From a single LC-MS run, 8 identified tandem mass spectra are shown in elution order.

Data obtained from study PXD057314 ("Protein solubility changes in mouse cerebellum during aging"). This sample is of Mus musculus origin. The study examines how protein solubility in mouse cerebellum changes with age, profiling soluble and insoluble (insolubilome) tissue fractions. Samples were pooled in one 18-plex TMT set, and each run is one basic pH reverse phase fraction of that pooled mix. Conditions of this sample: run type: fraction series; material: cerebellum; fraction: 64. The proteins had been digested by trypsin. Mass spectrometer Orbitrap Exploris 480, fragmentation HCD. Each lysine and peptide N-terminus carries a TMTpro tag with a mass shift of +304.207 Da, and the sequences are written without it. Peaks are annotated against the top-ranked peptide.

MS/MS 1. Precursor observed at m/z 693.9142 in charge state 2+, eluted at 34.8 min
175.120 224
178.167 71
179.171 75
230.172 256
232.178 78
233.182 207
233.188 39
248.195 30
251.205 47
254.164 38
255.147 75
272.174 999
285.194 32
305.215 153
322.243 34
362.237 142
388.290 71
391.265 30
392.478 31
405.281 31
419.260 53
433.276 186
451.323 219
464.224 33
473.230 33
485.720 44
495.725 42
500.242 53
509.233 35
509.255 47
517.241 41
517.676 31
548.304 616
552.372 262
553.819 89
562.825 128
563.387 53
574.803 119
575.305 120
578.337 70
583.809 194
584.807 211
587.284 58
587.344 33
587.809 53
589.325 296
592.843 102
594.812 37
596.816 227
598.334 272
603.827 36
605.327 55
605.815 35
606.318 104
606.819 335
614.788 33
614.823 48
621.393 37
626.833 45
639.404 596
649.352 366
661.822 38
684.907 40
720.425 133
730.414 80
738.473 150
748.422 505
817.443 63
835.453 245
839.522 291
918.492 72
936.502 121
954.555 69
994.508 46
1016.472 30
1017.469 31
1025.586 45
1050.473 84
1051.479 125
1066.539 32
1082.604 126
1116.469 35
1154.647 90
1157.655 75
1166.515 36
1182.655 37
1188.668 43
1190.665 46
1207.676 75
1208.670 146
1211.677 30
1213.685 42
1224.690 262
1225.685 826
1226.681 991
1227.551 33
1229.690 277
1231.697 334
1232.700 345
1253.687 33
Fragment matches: tag ion = 305.22, b1 = 362.24, a2 = 405.28, b2 = 433.28, y1 = 451.32, b3 = 548.30, y2 = 552.37, y3-H2O = 621.39, y3 = 639.40, b4 = 649.35, parent-H2O 2+ = 684.91, a5 = 720.43, b5-H2O = 730.41, y4 = 738.47, b5 = 748.42, b6-H2O = 817.44, b6 = 835.45, y5 = 839.52, b7-H2O = 918.49, b7 = 936.50, y6 = 954.56, y7 = 1025.59
Peptide: GADTVSTK, 99%
Chemical formula: C47[13C]14H105N11[15N]4O20; Calculated monoisotopic mass: 1385.8011 Da; Source protein: Regulating synaptic membrane exocytosis protein 2 (Rims2, Q9EQZ7); Protein positions: 1164-1171

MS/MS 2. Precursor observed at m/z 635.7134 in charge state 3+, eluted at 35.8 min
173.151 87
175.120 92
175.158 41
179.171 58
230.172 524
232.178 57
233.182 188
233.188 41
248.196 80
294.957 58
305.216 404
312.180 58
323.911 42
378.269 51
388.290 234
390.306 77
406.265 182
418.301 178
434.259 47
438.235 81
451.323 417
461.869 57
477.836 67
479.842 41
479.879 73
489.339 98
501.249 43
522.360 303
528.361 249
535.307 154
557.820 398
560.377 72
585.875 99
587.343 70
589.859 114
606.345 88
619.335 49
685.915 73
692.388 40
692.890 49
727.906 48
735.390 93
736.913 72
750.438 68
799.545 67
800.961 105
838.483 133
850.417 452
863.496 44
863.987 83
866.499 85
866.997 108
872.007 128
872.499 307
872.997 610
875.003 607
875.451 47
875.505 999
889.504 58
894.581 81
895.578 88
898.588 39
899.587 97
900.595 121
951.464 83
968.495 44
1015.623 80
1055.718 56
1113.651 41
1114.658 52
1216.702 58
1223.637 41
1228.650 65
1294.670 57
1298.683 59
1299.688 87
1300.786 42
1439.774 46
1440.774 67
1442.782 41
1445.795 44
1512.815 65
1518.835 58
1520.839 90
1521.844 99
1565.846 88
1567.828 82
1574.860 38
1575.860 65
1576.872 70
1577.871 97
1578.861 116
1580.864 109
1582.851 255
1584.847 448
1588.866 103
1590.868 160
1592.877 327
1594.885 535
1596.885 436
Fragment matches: tag ion = 305.22, a1 = 378.27, b1 = 406.27, y1 = 451.32, y3 2+ = 477.84, y2 = 522.36, y4 2+ = 528.36, b2 = 535.31, y5 2+ = 585.88, b3 = 606.35, y7 2+ = 685.92, b7 2+ = 692.39, b7 2+ isotope = 692.89, b8 2+ = 727.91, b4 = 735.39, y8 2+ = 750.44, b5 = 850.42, b6 = 951.46, y4 = 1055.72
Peptide: TEAEDTKAK, 99%
Chemical formula: C64[13C]21H144N14[15N]6O27; Calculated monoisotopic mass: 1904.1036 Da; Source protein: Neurofilament heavy polypeptide (Nefh, P19246); Protein positions: 990-998

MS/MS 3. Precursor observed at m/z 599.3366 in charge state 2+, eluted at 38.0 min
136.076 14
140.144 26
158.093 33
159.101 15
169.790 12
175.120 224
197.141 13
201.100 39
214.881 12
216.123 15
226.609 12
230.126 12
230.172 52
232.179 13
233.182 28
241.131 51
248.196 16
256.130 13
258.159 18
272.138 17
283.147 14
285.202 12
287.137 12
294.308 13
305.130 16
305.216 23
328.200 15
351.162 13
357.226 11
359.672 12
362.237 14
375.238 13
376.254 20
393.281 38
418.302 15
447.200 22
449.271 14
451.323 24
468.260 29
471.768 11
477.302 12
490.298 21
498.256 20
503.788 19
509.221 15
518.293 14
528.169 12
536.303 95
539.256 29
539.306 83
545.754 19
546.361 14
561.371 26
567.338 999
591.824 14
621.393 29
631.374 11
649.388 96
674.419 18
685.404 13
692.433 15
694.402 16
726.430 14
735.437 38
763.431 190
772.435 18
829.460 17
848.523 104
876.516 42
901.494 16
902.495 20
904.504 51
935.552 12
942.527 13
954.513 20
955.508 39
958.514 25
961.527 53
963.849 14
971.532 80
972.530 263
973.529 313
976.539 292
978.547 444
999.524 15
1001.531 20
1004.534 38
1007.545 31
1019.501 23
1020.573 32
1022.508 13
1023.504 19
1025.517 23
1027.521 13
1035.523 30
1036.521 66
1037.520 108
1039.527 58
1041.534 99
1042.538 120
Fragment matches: y1-NH3 = 158.09, y1 = 175.12, y2-CH4SO = 258.16, y2-NH3 = 305.13, tag ion = 305.22, b1 = 362.24, b2 = 449.27, b3-H2O = 518.29, b3 = 536.30, parent-CH4SO 2+ = 567.34, a4 = 621.39, b4-H2O = 631.37, b4 = 649.39, y6-CH4SO = 685.40, a5 = 735.44, b5 = 763.43, y7-CH4SO = 772.44, a6 = 848.52, b6 = 876.52
Peptide: GSSLNIM[Oxidation]R, 90%
Chemical formula: C43[13C]7H89N13[15N]2O16S; Calculated monoisotopic mass: 1196.6508 Da; Source protein: Ketosamine-3-kinase (Fn3krp, Q8K274); Protein positions: 298-305

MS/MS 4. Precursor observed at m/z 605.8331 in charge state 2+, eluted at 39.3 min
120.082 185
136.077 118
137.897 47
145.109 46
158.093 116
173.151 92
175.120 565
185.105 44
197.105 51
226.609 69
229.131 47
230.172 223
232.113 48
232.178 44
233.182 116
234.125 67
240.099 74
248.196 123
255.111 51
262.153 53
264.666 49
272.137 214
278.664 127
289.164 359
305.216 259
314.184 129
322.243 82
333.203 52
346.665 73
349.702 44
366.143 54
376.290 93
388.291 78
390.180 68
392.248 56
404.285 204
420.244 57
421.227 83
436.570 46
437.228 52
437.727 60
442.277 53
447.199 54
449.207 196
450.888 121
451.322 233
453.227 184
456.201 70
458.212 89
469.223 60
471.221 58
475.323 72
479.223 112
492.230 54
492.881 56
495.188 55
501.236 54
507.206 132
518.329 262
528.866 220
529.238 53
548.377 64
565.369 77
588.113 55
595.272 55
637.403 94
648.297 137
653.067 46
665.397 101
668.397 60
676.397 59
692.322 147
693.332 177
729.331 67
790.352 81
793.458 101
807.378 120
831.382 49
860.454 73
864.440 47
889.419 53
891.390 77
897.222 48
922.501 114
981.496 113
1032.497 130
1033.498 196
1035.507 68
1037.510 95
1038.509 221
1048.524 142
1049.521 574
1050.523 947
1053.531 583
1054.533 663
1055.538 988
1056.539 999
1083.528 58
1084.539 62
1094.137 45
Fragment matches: immonium F = 120.08, y1-NH3 = 158.09, y1 = 175.12, y2-NH3 = 272.14, y2 = 289.16, tag ion = 305.22, a1 = 376.29, b1 = 404.29, b2 = 518.33, y4-NH3 = 529.24, a3 = 637.40, b3 = 665.40, y5 = 693.33, y6-NH3 = 790.35, b4 = 793.46, y6 = 807.38, b5 = 922.50
Peptide: VNFQENR, 99%
Chemical formula: C46[13C]7H84N14[15N]2O16; Calculated monoisotopic mass: 1209.6427 Da; Source protein: Potassium voltage-gated channel subfamily B member 2 (Kcnb2, A6H8H5); Protein positions: 713-719

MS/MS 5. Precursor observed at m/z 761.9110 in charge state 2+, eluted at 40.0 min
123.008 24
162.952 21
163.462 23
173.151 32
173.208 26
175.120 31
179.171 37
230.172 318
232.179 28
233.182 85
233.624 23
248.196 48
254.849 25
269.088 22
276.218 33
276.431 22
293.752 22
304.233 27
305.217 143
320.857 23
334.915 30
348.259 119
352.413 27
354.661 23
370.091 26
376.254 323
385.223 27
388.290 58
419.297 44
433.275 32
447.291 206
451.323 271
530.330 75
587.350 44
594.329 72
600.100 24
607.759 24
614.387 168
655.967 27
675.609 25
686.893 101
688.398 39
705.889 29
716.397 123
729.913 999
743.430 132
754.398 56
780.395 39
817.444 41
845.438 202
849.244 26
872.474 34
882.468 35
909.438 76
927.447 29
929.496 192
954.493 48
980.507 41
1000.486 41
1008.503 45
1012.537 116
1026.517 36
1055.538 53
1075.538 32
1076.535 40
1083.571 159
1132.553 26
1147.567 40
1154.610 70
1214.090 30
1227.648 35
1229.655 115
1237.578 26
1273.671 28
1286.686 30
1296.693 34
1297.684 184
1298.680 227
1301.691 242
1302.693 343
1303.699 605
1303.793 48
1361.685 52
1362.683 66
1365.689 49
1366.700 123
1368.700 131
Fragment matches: tag ion = 305.22, a1 = 348.26, b1 = 376.25, a2 = 419.30, b2 = 447.29, y1 = 451.32, b3-CH4SO = 530.33, b4-CH4SO = 587.35, b3 = 594.33, y2 = 614.39, b5-CH4SO = 716.40, parent-CH4SO 2+ = 729.91, y3 = 743.43, b5 = 780.40, b6-CH4SO = 845.44, y4 = 872.47, b6 = 909.44, y5 = 929.50, b7-CH4SO = 1008.50, y6-CH4SO = 1012.54, y6 = 1076.54, y7-CH4SO = 1083.57, y7 = 1147.57
Peptide: AAM[Oxidation]GEEYK, 99%
Chemical formula: C54[13C]14H109N11[15N]4O21S; Calculated monoisotopic mass: 1521.7994 Da; Source protein: Tryptophan--tRNA ligase, cytoplasmic (Wars1, P32921); Protein positions: 56-63

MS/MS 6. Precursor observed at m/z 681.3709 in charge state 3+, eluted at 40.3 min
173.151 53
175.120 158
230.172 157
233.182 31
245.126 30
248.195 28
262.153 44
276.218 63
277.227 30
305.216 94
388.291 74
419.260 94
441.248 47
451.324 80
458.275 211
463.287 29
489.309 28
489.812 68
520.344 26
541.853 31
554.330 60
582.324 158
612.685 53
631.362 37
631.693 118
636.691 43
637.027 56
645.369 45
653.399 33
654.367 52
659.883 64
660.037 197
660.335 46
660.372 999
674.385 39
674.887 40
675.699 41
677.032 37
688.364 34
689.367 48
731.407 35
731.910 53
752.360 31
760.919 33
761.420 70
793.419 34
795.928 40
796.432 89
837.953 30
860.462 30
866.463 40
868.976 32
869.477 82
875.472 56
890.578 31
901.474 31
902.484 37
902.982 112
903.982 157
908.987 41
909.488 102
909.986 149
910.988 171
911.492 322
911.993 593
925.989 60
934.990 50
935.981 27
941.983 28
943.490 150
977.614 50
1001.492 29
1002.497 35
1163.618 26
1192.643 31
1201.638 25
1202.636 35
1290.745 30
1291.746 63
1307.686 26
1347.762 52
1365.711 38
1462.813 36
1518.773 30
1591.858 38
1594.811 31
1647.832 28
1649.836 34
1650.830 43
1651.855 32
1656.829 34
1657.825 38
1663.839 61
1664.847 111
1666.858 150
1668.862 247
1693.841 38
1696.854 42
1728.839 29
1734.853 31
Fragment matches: y1 = 175.12, y2-NH3 = 245.13, y2 = 262.15, tag ion = 305.22, y4-NH3 = 441.25, y4 = 458.28, y6 2+ = 489.31, parent-CH4SO 3+ = 660.04, y10 2+ = 674.39, y10 2+ isotope = 674.89, parent-NH3 3+ = 675.70, b4-CH4SO = 688.36, y11 2+ = 731.41, y11 2+ isotope = 731.91, b4 = 752.36, y12 2+ = 795.93, y5 = 890.58, b12-NH3 2+ = 925.99, y6 = 977.61, b7-CH4SO = 1001.49, b7-CH4SO isotope = 1002.50, y9 = 1290.75, y10 = 1347.76, b10-NH3 = 1664.85
Peptide: M[Oxidation]ENGPSESKPVSR, 90%
Chemical formula: C73[13C]14H146N20[15N]4O29S; Calculated monoisotopic mass: 2041.0759 Da; Source protein: DmX-like protein 2 (Dmxl2, Q8BPN8); Protein positions: 1930-1942

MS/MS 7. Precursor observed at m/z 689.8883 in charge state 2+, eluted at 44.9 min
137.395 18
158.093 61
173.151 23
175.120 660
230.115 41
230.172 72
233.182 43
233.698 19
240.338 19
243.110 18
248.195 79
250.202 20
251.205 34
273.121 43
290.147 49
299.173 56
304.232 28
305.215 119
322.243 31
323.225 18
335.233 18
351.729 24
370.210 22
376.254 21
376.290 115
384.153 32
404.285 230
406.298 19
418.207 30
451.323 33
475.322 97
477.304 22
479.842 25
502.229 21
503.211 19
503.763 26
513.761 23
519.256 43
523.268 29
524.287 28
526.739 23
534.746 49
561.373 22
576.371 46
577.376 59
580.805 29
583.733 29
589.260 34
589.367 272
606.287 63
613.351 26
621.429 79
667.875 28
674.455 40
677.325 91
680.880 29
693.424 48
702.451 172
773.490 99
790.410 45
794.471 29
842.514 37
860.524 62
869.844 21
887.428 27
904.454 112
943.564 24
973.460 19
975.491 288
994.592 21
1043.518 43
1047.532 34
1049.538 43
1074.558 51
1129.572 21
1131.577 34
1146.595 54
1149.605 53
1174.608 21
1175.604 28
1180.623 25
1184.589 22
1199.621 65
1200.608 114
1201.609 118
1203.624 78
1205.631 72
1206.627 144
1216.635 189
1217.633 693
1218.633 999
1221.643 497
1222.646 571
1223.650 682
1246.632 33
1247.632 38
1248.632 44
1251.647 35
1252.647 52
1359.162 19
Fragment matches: y1-NH3 = 158.09, y1 = 175.12, y2-NH3 = 273.12, y2 = 290.15, int ANI = 299.17, tag ion = 305.22, int ANIA = 370.21, a1 = 376.29, b1 = 404.29, y3 = 418.21, b2 = 475.32, y4-NH3 = 502.23, y4 = 519.26, a3 = 561.37, y5-NH3 = 589.26, b3 = 589.37, y5 = 606.29, a4 = 674.46, y6 = 677.33, parent-H2O 2+ = 680.88, b4 = 702.45, b5 = 773.49, y7 = 790.41, b6-H2O = 842.51, b6 = 860.52, y8-NH3 = 887.43, y8 = 904.45, b7-H2O = 943.56, y9 = 975.49
Peptide: VANIASTQDR, 99%
Chemical formula: C51[13C]7H100N16[15N]2O20; Calculated monoisotopic mass: 1377.7537 Da; Source protein: Leucine-rich repeat-containing protein 49 (Lrrc49, Q91YK0); Protein positions: 355-364

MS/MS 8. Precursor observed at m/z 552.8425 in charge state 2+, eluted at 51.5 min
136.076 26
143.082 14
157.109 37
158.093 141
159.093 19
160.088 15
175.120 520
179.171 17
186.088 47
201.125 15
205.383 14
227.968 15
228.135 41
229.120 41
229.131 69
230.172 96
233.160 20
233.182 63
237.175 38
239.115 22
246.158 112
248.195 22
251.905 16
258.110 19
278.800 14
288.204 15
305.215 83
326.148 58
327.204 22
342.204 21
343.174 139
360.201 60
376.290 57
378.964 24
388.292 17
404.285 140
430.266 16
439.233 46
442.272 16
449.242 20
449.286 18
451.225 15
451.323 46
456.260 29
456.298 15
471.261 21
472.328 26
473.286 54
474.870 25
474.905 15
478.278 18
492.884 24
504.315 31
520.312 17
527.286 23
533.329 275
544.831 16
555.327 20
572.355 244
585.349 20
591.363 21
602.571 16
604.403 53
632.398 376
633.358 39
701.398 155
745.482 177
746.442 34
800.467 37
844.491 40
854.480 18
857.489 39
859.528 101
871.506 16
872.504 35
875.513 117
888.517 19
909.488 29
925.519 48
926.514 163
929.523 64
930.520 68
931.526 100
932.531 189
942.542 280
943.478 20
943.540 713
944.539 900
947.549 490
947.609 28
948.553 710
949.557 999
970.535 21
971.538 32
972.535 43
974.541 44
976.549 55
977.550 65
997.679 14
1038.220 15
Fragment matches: y1-H2O = 157.11, y1-NH3 = 158.09, y1 = 175.12, y2-NH3 = 229.13, y2 = 246.16, tag ion = 305.22, int VIN = 327.20, int EVI = 342.20, y3-NH3 = 343.17, y3 = 360.20, a1 = 376.29, b1 = 404.29, y4-NH3 = 456.26, y4 = 473.29, b2 = 533.33, y5-NH3 = 555.33, y5 = 572.36, a3 = 604.40, b3 = 632.40, y6 = 701.40, b4 = 745.48, b5 = 859.53
Peptide: VEVINAR, 99%
Chemical formula: C42[13C]7H86N12[15N]2O14; Calculated monoisotopic mass: 1103.6623 Da; Source protein: Glutathione hydrolase 1 proenzyme (Ggt1, Q60928); Protein positions: 100-106